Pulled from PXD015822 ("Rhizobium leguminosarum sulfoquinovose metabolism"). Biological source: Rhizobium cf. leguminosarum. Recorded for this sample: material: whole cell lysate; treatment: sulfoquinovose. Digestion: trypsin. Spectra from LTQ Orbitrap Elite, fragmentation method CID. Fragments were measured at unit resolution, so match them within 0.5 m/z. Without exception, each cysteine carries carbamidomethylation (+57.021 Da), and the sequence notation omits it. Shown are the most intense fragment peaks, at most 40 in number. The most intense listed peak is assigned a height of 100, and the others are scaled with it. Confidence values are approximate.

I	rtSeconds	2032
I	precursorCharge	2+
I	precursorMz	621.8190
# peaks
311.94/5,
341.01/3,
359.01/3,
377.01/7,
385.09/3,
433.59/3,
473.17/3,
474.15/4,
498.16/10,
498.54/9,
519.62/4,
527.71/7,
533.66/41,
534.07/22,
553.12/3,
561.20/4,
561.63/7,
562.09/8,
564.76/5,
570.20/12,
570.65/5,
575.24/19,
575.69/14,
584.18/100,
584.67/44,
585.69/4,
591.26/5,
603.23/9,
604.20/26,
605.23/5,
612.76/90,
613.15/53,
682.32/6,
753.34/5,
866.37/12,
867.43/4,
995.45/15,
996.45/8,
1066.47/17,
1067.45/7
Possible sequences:
1) VREPAEALEATG 99%
Modified residues: none
Chemical formula: C52H87N15O20
Theoretical neutral mass: 1241.6252 Da
Error: -1.4 ppm
Matched intensity: 59%
Residues whose order the peaks leave open: V1-E3, P4-A5
Peak annotations:
  377.01 y4
  561.20 y6
  385.09 b3
  553.12 b5
  682.32 b6
  753.34 b7
  866.37 b8
  995.45 b9
  498.16 b9^2+
  1066.47 b10
  533.66 b10^2+
  584.18 b11^2+
  359.01 y4-H2O
  473.17 y5-NH3
  575.24 b11-H2O^2+
  612.76 precursor-H2O^2+
  867.43 b8 isotope
  996.45 b9 isotope
  1067.45 b10 isotope